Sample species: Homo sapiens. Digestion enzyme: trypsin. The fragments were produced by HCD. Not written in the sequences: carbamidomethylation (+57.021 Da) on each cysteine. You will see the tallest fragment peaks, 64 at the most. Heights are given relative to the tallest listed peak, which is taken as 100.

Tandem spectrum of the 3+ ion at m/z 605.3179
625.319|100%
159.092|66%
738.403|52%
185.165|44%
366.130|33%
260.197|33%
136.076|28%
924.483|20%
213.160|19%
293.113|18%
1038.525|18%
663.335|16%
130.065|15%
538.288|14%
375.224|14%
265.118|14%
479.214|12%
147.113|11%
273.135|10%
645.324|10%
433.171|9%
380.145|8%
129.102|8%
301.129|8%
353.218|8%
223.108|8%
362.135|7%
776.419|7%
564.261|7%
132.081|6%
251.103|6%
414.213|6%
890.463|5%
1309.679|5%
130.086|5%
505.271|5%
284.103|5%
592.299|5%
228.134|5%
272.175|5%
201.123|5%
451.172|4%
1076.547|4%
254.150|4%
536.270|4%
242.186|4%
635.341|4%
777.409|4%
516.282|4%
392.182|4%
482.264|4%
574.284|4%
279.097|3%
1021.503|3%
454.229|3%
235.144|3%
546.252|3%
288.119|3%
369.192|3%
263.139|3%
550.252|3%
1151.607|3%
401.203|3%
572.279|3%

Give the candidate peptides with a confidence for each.
  LVYESAINWISYDLK - high, 99%

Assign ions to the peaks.
625.32 = y5, 159.09 = imm. W, 738.40 = y6, 185.17 = a2, 366.13 = internal SYD, 260.20 = y2, 136.08 = imm. Y, 924.48 = y7, 213.16 = b2, 293.11 = internal YE, 1038.53 = y8, 663.34 = b6, 538.29 = y4, 375.22 = y3, 265.12 = internal YE-28, 479.21 = internal VYES, 147.11 = y1, 273.14 = internal NW-28, 645.32 = b6-18, 380.15 = internal YES, 129.10 = y1-18, 301.13 = internal NW, 223.11 = internal SY-28, 362.14 = internal YES-18, 776.42 = b7, 251.10 = internal SY, 414.21 = internal INW, 890.46 = b8, 1309.68 = y11, 130.09 = y1-17, 592.30 = b5, 228.13 = internal IN, 201.12 = internal IS, 1076.55 = b9, 242.19 = y2-18, 635.34 = a6, 392.18 = internal VYE, 574.28 = b5-18, 279.10 = internal YD, 1021.50 = y8-17, 454.23 = y7-17^2+, 235.14 = internal VY-28, 288.12 = internal ESA, 263.14 = internal VY, 1151.61 = y9, 401.20 = internal ESAI

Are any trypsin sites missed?
Missed sites: 0.

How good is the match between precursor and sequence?
The theoretical m/z is 605.3172, which gives an error of +1.1 ppm.

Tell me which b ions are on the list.
b2, b5, b6, b7, b8 and b9.